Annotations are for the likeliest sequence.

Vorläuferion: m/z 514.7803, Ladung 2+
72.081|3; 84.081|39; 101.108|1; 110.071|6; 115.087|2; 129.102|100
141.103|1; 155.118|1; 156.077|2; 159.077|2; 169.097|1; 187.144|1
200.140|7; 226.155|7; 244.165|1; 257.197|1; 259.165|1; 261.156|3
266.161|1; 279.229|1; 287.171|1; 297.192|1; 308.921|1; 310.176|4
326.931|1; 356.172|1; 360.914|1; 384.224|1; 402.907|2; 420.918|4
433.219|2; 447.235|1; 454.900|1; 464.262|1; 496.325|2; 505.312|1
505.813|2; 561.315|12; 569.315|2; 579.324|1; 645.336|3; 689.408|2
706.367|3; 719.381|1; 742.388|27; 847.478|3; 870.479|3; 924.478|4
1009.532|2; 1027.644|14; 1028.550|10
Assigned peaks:
immonium K-NH3 84.081
immonium K 101.108
immonium H 110.071
b2+ 159.077
b3+ 287.171
y2+ 310.176
b4+ 384.224
y3+ 447.235
y5+ 645.336
b7+ 719.381
y6+ 742.388
b8+ 847.478
y7+ 870.479
precursor+ 1028.550
Peptide: SAKPPTHKY, 99%
PTMs: none
Error: +0.9 ppm
Share of listed intensity explained: 34%
Backbone bonds with an ion: 6 of 8
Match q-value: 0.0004
Neutral mass: 1027.546 Da

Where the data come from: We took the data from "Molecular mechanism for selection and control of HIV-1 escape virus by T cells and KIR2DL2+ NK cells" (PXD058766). Species in the dataset: Homo sapiens and Human immunodeficiency virus 1. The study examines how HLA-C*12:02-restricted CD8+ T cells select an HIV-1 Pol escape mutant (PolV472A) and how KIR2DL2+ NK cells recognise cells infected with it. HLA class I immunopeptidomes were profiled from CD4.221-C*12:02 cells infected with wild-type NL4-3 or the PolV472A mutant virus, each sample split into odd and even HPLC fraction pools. Sample details: strain: CD4.221-C*12:02; material: B lymphoblastoid cells; treatment: HIV-1 NL4-3 PolV472A infection; genotype: virus Pol V472A mutant; time: 3 days post infection; extract: HLA class I peptides (W6/32 immunoprecipitation); fraction: even fraction pool. Undigested sample; no protease applied. Instrument used: Q Exactive HF.